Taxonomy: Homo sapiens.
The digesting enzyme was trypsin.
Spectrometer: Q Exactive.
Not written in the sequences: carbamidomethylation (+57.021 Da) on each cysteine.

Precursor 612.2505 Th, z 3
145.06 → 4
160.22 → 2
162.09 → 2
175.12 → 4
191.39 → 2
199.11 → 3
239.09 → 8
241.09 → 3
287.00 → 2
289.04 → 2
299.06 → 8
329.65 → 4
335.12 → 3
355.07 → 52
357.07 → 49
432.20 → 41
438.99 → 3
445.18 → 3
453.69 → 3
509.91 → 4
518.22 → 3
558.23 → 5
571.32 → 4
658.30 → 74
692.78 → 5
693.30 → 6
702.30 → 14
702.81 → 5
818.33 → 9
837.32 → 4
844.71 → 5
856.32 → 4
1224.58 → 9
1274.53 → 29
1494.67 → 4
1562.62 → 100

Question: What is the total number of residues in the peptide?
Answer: Residue count: 15.

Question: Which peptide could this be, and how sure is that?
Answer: SGQCQGRDQCPEPCR
How sure: 99%

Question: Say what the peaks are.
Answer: 145.06 b2, 175.12 y1, 329.65 y5 2+, 432.20 y3, 445.18 b8 2+, 658.30 y5, 818.33 y6, 1274.53 y10, 1562.62 y12